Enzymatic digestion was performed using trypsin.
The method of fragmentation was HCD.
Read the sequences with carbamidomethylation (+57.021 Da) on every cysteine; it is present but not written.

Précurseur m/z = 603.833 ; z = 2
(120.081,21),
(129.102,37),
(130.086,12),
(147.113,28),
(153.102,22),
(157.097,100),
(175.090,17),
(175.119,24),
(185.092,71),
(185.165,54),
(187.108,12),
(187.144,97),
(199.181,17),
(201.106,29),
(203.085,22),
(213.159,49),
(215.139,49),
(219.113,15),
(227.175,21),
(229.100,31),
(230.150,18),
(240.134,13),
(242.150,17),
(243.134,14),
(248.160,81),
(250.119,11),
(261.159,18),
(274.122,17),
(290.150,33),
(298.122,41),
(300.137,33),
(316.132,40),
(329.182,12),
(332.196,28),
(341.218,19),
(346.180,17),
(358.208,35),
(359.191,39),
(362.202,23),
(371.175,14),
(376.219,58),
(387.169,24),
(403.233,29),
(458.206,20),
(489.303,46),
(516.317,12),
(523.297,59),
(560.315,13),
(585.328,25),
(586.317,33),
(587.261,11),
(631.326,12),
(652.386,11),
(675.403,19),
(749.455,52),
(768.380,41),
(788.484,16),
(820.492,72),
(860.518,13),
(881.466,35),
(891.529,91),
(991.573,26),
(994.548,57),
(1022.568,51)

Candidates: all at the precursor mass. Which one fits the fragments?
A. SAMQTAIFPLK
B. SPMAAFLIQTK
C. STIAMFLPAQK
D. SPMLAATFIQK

B fits best. Tally of matched b and y ions: 2 for A, 13 for B, 2 for C and 6 for D.

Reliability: 99%
Fragment ions: 120.081 = imm. F, 129.102 = y1-H2O, 130.086 = y1-NH3, 147.113 = y1, 157.097 = a2, 175.090 = internal-MA-CO, 185.092 = b2, 199.181 = internal-LI-CO, 201.106 = internal-PM-CO, 203.085 = internal-MA, 219.113 = internal-AF, 227.175 = internal-LI, 229.100 = internal-PM, 230.150 = y2-H2O, 242.150 = internal-IQ, 248.160 = y2, 261.159 = internal-FL, 274.122 = internal-MAA, 290.150 = internal-AAF, 298.122 = b3-H2O, 300.137 = internal-PMA, 316.132 = b3, 332.196 = internal-AFL, 358.208 = y3-H2O, 359.191 = y3-NH3, 371.175 = internal-PMAA, 376.219 = y3, 387.169 = b4, 403.233 = internal-AAFL, 458.206 = b5, 489.303 = y4, 560.315 = y10++, 587.261 = b6-H2O, 631.326 = internal-PMAAFL, 749.455 = y6, 820.492 = y7, 891.529 = y8, 1022.568 = y9